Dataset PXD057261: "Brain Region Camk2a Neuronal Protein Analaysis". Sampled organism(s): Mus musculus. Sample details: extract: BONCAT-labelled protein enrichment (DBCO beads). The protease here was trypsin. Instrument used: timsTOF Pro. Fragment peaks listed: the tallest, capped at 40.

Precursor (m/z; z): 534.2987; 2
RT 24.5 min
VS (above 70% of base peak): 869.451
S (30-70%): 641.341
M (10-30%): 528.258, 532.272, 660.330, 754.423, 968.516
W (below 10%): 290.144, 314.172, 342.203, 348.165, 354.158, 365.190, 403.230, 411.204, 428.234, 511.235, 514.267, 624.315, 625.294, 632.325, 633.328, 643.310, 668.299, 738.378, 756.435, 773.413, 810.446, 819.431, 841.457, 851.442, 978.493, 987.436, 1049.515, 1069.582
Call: VVDLLYW(kyn)R
P(correct): 0.90
Precursor error: +1.6 ppm | Explained intensity: 73% | Bond coverage: 6 of 7 | Source protein: Reticulon-4 (Rtn4, Q99P72) | Residues: 975-982 | Observed mass: 1066.583 Da | Order taken from the database: W7-R8
Ion assignments: b3 314.172 | int(DLL) 342.203 | y2-NH3 348.165 | y2 365.190 | y3-NH3 511.235 | y3 528.258 | y4-NH3 624.315 | y4 641.341 | y5 754.423 | y6-H2O 851.442 | y6 869.451 | y7 968.516